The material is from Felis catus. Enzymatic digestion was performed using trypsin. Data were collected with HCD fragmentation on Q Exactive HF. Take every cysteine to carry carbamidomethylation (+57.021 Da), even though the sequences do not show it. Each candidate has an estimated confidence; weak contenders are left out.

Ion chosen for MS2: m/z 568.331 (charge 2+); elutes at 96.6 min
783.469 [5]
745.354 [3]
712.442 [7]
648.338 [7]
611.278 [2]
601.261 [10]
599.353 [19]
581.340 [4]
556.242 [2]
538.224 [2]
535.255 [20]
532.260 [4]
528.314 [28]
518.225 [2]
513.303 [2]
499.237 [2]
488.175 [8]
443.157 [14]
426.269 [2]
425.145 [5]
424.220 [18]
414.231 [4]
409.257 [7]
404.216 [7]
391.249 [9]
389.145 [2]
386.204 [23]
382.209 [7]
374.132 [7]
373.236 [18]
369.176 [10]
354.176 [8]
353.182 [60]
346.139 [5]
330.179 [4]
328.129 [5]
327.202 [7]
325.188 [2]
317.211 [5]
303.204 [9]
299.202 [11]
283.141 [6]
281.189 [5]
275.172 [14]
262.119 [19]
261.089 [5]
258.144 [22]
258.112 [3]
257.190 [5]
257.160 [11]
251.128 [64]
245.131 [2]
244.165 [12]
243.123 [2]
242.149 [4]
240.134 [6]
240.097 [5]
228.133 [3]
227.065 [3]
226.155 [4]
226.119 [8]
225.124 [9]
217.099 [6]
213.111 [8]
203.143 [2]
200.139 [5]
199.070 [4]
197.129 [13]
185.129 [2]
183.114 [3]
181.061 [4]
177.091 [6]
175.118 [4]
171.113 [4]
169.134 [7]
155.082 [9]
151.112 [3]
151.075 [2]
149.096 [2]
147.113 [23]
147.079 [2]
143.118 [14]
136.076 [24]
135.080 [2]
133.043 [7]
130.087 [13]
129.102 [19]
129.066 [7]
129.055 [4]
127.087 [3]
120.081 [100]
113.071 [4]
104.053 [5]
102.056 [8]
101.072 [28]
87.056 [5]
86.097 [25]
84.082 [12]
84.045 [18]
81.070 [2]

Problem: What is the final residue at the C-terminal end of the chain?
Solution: Lysine (K)

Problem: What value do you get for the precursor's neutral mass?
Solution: 1134.647 Da [(m/z − 1.00728) × 2].

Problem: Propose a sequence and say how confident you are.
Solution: (-17.03)-QLQALAPQGVK
Posterior probability: 0.99

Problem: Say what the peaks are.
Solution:
mz,ion
353.182,b(3)
528.314,y(5)
101.072,Q immonium
86.097,L/I immonium
147.113,y(1)
599.353,y(6)
129.102,y(1)-18
84.045,a(1)
424.220,b(4)
130.087,y(1)-17
197.129,a(2)
84.082,K-17 immonium
225.124,b(2)
303.204,y(3)
354.176,internal APQG
712.442,y(7)
382.209,internal PQGV
283.141,internal PQG
783.469,y(8)
414.231,y(4)-17
325.188,a(3)
426.269,internal LQAL

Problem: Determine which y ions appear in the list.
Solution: y1, y3, y5, y6, y7 and y8.

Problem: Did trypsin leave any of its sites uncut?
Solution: Zero.

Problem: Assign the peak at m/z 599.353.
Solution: m/z 599.353 is due to y(6), that is, the last 6 residues (APQGVK), charge 1+.